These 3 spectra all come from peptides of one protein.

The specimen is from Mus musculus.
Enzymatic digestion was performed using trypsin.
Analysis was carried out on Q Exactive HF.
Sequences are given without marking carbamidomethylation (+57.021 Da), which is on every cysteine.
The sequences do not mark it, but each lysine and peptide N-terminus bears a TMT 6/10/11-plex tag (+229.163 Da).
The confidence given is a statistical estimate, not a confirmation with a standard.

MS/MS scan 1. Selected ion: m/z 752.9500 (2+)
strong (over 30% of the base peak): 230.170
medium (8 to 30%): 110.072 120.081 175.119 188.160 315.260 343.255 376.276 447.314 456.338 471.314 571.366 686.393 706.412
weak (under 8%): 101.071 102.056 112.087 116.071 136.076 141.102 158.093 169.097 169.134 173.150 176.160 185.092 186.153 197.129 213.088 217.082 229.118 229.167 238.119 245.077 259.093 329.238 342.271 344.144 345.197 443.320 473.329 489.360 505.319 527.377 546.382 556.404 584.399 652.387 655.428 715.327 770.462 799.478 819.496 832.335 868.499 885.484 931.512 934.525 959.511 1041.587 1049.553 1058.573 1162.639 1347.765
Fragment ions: 230.170 -> whole tag | 315.260 -> a1 | 376.276 -> y1 | 343.255 -> b1 | 686.393 -> b4 | 447.314 -> y2 | 571.366 -> b3 | 456.338 -> b2 | 706.412 -> y4 | 959.511 -> b6 | 819.496 -> y5 | 546.382 -> y3 | 931.512 -> a6 | 799.478 -> b5 | 1162.639 -> y8 | 345.197 -> y4-NH3(2+) | 344.144 -> int(LDD) | 934.525 -> y6 | 1049.553 -> y7 | 1058.573 -> b7
First choice: ILDDICVAK
ID confidence: very high

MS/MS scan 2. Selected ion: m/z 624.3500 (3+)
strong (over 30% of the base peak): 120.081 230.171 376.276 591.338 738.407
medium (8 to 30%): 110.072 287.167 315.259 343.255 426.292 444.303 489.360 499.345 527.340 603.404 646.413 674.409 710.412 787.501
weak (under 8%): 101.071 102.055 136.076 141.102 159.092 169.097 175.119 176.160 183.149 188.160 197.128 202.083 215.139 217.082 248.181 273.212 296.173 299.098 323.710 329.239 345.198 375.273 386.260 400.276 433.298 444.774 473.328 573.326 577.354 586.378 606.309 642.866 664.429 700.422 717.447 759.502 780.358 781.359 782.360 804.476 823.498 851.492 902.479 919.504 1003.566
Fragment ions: 376.276 -> y1 | 230.171 -> whole tag | 120.081 -> F immonium | 591.338 -> b3 | 738.407 -> b4 | 489.360 -> y2 | 444.303 -> b2 | 527.340 -> b3-CH4SO | 674.409 -> b4-CH4SO | 710.412 -> a4 | 343.255 -> b1 | 603.404 -> y3 | 426.292 -> b2-H2O | 315.259 -> a1 | 851.492 -> b5 | 215.139 -> int(LT) | 1003.566 -> b7-CH4SO | 717.447 -> y4 | 804.476 -> y5 | 586.378 -> y3-NH3 | 217.082 -> int(TD) | 700.422 -> y4-NH3 | 573.326 -> b3-H2O | 202.083 -> int(SN) | 919.504 -> y6 | 902.479 -> y6-NH3 | 197.128 -> int(LT-H2O) | 823.498 -> a5
First choice: LTM[Oxidation]FLTDSNNIK
ID confidence: very high

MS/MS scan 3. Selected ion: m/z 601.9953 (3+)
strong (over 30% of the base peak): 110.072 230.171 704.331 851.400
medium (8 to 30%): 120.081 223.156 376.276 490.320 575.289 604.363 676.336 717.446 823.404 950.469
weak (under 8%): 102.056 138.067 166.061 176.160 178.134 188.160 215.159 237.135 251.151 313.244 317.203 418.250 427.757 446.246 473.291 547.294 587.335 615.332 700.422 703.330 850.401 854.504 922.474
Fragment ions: 110.072 -> H immonium | 704.331 -> b4 | 851.400 -> b5 | 230.171 -> whole tag | 604.363 -> y3 | 120.081 -> F immonium | 950.469 -> b6 | 823.404 -> a5 | 717.446 -> y4 | 575.289 -> b3 | 676.336 -> a4 | 223.156 -> int(HI-CO) | 376.276 -> y1 | 490.320 -> y2 | 922.474 -> a6 | 446.246 -> b2 | 587.335 -> y3-NH3 | 251.151 -> int(HI) | 547.294 -> a3 | 102.056 -> E immonium | 854.504 -> y5 | 473.291 -> y2-NH3 | 418.250 -> a2 | 317.203 -> b1 | 237.135 -> int(VH) | 427.757 -> y5(2+) | 700.422 -> y4-NH3
First choice: SEEEFVHINNK
ID confidence: very high

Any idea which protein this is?
Lysine--tRNA ligase (Kars1, Q99MN1).

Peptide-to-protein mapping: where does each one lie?
SEEEFVHINNK (163-173), ILDDICVAK (420-428), LTMFLTDSNNIK (552-563).

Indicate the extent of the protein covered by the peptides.
32 of 595 residues, which is 5%.